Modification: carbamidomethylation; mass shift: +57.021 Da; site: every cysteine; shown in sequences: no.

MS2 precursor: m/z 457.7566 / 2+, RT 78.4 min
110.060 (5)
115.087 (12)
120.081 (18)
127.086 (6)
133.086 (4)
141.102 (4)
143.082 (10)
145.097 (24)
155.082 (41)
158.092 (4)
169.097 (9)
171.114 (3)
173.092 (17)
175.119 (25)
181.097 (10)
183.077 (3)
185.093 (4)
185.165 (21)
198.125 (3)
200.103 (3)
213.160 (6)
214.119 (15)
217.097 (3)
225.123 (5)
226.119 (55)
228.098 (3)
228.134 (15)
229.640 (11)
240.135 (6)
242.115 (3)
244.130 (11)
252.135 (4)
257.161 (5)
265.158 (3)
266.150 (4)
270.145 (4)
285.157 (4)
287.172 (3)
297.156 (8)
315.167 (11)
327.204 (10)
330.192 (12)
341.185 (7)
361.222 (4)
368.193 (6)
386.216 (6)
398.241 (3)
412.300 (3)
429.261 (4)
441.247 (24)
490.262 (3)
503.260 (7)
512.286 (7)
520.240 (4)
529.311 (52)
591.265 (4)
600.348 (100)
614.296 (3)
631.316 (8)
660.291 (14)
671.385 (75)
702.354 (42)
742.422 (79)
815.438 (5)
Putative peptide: ATAAAAPSVR
Certainty: 99%
Mass error: +0.6 ppm | Share of listed intensity explained: 70% | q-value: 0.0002 | Species: Mycobacterium tuberculosis | Precursor neutral mass: 913.499 Da | Order taken from the database: A1-T2, A6-P7, S8-V9
Peak assignments: 175.119 -> y1, 361.222 -> y3, 529.311 -> y5, 265.158 -> y5^2, 600.348 -> y6, 671.385 -> y7, 742.422 -> y8, 173.092 -> b2, 244.130 -> b3, 315.167 -> b4, 158.092 -> y1-17, 257.161 -> y2-17, 441.247 -> y4-17, 512.286 -> y5-17, 155.082 -> b2-18, 226.119 -> b3-18, 297.156 -> b4-18, 368.193 -> b5-18, 145.097 -> a2, 287.172 -> a4, 115.087 -> internal AA-28, 141.102 -> internal AP-28, 143.082 -> internal AA, 169.097 -> internal AP, 185.093 -> internal PS, 214.119 -> internal AAA, 240.135 -> internal AAP, 285.157 -> internal AAAA

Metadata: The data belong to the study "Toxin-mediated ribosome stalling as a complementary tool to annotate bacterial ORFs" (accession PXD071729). The specimen is from Mycobacterium tuberculosis H37Rv. Proteins were digested with trypsin. Recorded on Orbitrap Eclipse.